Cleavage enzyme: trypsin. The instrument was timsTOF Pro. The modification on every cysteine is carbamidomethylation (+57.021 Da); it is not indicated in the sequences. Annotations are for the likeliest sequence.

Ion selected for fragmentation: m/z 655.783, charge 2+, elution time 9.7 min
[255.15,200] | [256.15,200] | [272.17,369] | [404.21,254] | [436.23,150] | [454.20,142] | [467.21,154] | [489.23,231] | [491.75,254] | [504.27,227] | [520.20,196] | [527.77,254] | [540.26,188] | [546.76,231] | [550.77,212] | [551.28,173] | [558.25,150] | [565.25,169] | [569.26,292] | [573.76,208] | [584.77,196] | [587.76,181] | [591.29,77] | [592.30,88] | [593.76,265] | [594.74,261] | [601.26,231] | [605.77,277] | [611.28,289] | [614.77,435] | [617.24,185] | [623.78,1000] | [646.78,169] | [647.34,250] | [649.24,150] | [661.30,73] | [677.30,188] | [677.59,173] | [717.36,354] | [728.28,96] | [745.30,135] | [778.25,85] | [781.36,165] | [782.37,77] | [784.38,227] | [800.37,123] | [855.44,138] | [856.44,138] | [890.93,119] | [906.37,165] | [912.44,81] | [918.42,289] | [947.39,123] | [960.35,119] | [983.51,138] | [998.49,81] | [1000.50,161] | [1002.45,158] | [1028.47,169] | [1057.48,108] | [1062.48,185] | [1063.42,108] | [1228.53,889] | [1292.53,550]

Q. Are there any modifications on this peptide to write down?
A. Yes. Modification list: oxidation on M1 and oxidation on M9.

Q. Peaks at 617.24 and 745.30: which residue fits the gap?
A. The match is glutamine (Q): gap 128.06, residue mass 128.06.

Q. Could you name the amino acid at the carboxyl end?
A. Arginine, written R.

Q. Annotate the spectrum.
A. 272.17 = y2 +PR; 781.36 = y6; 918.42 = y7 +H; 1062.48 = y9 +GS; 617.24 = b6; 745.30 = b7 +Q; 520.20 = b9 2+ +FM[Oxidation]; 677.30 = y5-NH3; 717.36 = y6-CH4SO; 573.76 = y10-NH3 2+; 728.28 = b7-NH3; 623.78 = prec-CH4SO 2+; 646.78 = prec-H2O 2+

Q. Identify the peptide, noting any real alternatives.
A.
1. M[Oxidation]TGSHSQFM[Oxidation]PR, secure, 99%

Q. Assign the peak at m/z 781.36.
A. m/z 781.36 corresponds to y6, i.e. the last 6 residues (SQFMPR), charge 1+.

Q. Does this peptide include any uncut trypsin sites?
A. Zero.

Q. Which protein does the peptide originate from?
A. Zona pellucida sperm-binding protein 3 (LOC100135907, A0A8C7SMQ8, Oncorhynchus mykiss), residues 305 to 315 (other genes whose proteins hold it: 2).